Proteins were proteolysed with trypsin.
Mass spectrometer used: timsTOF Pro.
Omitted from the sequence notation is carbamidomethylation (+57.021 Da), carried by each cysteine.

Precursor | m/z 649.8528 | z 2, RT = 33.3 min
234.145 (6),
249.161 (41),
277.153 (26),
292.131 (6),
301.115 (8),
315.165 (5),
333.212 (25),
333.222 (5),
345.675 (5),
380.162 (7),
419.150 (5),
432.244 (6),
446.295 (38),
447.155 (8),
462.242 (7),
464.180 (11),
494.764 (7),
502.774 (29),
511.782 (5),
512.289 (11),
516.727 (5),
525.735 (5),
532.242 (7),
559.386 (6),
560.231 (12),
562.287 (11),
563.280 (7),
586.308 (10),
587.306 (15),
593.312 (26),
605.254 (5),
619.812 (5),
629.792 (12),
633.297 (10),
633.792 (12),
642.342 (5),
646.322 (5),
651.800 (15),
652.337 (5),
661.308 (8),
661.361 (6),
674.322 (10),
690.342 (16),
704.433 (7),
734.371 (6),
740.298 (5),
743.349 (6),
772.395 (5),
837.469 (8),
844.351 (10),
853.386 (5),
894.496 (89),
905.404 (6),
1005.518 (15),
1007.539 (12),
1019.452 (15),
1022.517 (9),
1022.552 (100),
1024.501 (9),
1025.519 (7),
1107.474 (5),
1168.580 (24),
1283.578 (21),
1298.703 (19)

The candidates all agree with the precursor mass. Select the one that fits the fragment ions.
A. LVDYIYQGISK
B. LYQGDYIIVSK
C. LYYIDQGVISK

LYQGDYIIVSK (B). The b and y ion matches total 2 for A, 11 for B and 6 for C.

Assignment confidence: 99%
Fragment ions:
mz,ion
234.145,y2+
249.161,a2+
277.153,b2+
292.131,internal YQ
301.115,internal QGD
333.212,y3+
446.295,y4+
462.242,b4+
464.180,internal YQGD
502.774,y9-H2O++
511.782,y9++
559.386,y5+
560.231,b5-NH3+
593.312,y10++
704.433,y6-H2O+
837.469,y7+
894.496,y8+
1005.518,y9-NH3+
1022.552,y9+
1168.580,y10-NH3+
1298.703,precursor+